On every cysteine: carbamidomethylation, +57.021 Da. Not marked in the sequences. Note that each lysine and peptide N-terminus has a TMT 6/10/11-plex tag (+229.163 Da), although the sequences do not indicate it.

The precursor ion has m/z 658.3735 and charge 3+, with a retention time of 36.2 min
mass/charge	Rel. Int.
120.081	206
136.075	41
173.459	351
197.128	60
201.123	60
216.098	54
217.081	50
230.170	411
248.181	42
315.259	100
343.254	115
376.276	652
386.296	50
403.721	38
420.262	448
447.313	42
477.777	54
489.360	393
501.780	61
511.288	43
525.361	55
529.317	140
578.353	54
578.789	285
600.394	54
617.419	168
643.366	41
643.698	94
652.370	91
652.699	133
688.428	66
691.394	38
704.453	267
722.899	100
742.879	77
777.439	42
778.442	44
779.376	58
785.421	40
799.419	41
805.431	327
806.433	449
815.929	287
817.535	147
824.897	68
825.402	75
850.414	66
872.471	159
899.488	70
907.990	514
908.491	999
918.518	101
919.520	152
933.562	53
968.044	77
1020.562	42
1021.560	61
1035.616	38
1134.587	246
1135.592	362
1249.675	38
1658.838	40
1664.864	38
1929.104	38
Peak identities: 376.276 y1, 489.360 y2, 617.419 y3, 704.453 y4, 817.535 y5, 477.777 y6(2+), 722.899 y10(2+), 815.929 y12(2+), 343.254 b1, 529.317 b3, 805.431 b5, 918.518 b6, 600.394 y3-NH3, 315.259 a1, 777.439 a5, 652.370 parent-H2O(3+), 652.699 parent-NH3(3+), 120.081 immonium F, 230.170 cleaved tag
Possible sequences:
1. IGEEFLTDLSQLK, carrying a sodium ion in place of a proton (+21.982 Da) at an undetermined site - highly likely
Source protein: Glycogen phosphorylase, brain form (PYGB, P11216) | Position in protein: 508-520 | Organism: Homo sapiens | Precursor neutral mass: 1972.099 Da

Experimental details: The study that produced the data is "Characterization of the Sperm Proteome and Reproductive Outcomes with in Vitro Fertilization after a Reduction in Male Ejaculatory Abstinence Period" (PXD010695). The sample was sourced from Homo sapiens. Sample details: material: sperm from semen; clinical group: normal. Cleaved with trypsin. Spectra were acquired by HCD fragmentation; the instrument was Orbitrap Fusion.